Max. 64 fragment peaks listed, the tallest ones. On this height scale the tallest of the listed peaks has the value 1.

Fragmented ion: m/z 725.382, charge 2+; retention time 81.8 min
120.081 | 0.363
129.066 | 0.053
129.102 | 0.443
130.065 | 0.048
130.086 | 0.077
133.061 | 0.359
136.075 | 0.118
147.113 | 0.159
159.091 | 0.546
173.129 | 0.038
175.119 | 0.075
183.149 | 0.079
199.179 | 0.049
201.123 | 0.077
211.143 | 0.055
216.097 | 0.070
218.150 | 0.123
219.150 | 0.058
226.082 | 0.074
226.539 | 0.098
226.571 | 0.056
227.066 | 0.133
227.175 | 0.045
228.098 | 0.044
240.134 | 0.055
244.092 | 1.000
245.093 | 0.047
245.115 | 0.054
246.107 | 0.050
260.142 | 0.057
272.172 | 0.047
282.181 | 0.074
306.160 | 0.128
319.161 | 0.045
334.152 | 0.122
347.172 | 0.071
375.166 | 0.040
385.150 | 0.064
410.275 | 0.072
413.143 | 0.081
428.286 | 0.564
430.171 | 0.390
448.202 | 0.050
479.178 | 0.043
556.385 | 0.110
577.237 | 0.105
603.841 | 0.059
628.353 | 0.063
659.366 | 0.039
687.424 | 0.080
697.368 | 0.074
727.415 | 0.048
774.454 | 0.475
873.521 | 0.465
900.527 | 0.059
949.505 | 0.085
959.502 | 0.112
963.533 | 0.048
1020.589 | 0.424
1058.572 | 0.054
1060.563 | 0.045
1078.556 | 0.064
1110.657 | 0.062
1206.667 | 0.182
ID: DQWFVSMKPLAK (99%)
Chemical formula: C68H104N16O17S
Bond coverage: 9 of 11
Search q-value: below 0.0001
Protein: Valine--tRNA ligase (valS, H9UBI1)
Neutral mass: 1448.749 Da
Interpreted peaks: {"y1": 147.113, "y2": 218.150, "y4": 428.286, "y5": 556.385, "y6": 687.424, "y7": 774.454, "y8": 873.521, "y9": 1020.589, "y10": 1206.667, "y10^2": 603.841, "b2": 244.092, "b3": 430.171, "b4": 577.237, "y1-H2O": 129.102, "y1-NH3": 130.086, "y2-NH3": 201.123, "y4-H2O": 410.275, "b2-H2O": 226.082, "b2-NH3": 227.066, "b3-NH3": 413.143, "a2": 216.097, "int(PL-CO)": 183.149, "int(PL)": 211.143, "int(MK)": 260.142, "int(PLA)": 282.181, "int(WF-CO)": 306.160, "int(WF)": 334.152, "int(SMK)": 347.172, "imm F": 120.081, "imm W": 159.091}

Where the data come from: Sample from Fervidobacterium pennivorans DSM 9078. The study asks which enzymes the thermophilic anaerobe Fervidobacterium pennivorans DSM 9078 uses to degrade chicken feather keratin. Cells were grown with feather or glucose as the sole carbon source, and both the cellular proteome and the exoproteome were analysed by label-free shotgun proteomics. Sample details: strain: DSM 9078; genome: CP003260. Protease: trypsin. MS/MS acquired on Orbitrap Exploris 480.